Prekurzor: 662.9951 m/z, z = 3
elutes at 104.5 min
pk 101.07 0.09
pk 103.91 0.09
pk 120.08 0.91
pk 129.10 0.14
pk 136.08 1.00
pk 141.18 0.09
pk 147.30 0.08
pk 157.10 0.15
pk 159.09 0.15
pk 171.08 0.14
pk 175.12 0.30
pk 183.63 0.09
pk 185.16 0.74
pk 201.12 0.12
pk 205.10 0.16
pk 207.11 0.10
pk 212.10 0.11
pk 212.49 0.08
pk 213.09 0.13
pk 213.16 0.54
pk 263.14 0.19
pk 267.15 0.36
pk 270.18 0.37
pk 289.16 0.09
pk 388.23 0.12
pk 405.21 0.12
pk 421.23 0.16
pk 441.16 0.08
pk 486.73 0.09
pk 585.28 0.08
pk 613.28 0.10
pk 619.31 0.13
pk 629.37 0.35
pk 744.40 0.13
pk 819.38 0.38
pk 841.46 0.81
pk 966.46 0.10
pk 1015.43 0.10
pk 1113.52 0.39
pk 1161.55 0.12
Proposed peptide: TMSGHVGFESLPDQLVNR
Estimated probability: 0.90
Modified residues: none; Theoretical neutral mass: 1985.9629 Da; Share of listed intensity explained: 36%; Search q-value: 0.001; Neutral mass: 1985.963 Da
Marked peaks: immonium Q (101.07) | immonium F (120.08) | y1+ (175.12) | a2+ (205.10) | y2+ (289.16) | y3+ (388.23) | y7++ (421.23) | a6+ (585.28) | b6+ (613.28) | y5+ (629.37) | y6+ (744.40) | y7+ (841.46) | b10-H2O+ (1015.43)

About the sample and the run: The sample originates from Homo sapiens. Enzyme: trypsin. MS instrument: Q Exactive HF | fragmentation: HCD.